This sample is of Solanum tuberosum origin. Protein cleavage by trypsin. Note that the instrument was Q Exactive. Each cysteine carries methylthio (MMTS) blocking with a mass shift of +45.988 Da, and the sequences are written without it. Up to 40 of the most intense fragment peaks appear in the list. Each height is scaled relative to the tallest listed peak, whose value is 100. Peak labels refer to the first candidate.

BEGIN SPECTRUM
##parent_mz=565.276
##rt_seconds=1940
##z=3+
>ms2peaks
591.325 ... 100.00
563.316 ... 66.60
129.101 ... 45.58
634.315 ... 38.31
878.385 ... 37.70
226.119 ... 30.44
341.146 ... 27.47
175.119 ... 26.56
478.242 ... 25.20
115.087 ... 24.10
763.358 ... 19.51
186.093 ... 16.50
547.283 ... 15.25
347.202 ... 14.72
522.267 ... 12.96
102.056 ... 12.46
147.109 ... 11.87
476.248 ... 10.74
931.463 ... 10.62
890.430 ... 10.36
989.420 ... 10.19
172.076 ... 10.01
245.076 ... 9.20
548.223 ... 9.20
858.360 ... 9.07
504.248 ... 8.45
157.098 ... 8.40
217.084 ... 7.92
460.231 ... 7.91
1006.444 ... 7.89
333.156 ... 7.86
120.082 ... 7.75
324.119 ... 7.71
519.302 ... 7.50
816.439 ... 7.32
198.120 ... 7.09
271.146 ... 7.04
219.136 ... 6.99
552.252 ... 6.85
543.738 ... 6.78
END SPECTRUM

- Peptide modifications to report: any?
  Negative.

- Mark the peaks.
  - 102.056: Imm-E
- 175.119: y1
- 217.084: SE internal
- 226.119: PQ internal
- 245.076: DE internal
- 341.146: PQD internal
- 347.202: y3
- 460.231: b4-H2O
- 476.248: y4
- 478.242: b4
- 543.738: y10-NH3^2
- 552.252: y10^2
- 591.325: b5
- 634.315: y6
- 763.358: y7
- 816.439: b7
- 878.385: y8
- 931.463: b8
- 989.420: y9-NH3
- 1006.444: y9

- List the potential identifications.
  RYGTLPQDEASETAR (98%)

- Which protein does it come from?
  MFP1 attachment factor 1 (LOC102580394, M0ZUR3), residues 56 to 70.

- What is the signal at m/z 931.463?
  The signal at m/z 931.463 is annotated b8: the first 8 residues (RYGTLPQD), charge 1+.